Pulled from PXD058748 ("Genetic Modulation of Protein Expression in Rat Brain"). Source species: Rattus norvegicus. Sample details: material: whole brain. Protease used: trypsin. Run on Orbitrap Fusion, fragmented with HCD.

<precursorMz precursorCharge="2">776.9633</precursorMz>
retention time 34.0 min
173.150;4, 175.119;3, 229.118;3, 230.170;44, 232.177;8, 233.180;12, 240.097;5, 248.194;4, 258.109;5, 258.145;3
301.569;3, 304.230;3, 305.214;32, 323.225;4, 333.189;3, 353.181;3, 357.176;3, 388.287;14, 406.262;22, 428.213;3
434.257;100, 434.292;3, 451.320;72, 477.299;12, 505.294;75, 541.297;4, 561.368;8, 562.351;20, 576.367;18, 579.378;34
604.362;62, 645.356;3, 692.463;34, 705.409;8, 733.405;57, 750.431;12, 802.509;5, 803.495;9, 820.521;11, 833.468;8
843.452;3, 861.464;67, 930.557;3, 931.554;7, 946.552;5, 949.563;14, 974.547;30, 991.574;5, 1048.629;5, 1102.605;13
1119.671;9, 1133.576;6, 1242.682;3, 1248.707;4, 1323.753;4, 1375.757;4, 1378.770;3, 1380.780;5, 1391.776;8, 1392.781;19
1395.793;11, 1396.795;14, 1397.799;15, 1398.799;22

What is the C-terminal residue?
Lysine, K.

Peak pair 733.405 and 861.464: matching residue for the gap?
The distance between the peaks is 128.059, which fits the residue mass of glutamine (Q), 128.059.

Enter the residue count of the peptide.
8 residues in total.

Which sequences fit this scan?
[TMTpro]-EAVEQLQK[TMTpro]
Assignment confidence: 99%
Also possible: n/a

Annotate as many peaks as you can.
* 229.118 = internal VE
* 240.097 = internal EQ-H2O
* 258.109 = internal EQ
* 305.214 = intact tag
* 357.176 = internal VEQ
* 406.262 = a1
* 428.213 = internal AVEQ
* 434.257 = b1
* 434.292 = y1-NH3
* 451.320 = y1
* 477.299 = a2
* 505.294 = b2
* 561.368 = y2-H2O
* 562.351 = y2-NH3
* 576.367 = a3
* 579.378 = y2
* 604.362 = b3
* 692.463 = y3
* 705.409 = a4
* 733.405 = b4
* 802.509 = y4-H2O
* 803.495 = y4-NH3
* 820.521 = y4
* 833.468 = a5
* 843.452 = b5-H2O
* 861.464 = b5
* 931.554 = y5-H2O
* 946.552 = a6
* 949.563 = y5
* 974.547 = b6
* 1048.629 = y6
* 1102.605 = b7
* 1119.671 = y7

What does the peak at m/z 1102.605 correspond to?
Peak m/z 1102.605 -> b7: the first 7 residues (EAVEQLQ), charge 1+.

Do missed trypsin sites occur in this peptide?
There are none.

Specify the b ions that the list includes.
b1, b2, b3, b4, b5, b6 and b7.

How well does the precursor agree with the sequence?
The calculated value is m/z 776.9632, and the resulting error is +0.2 ppm.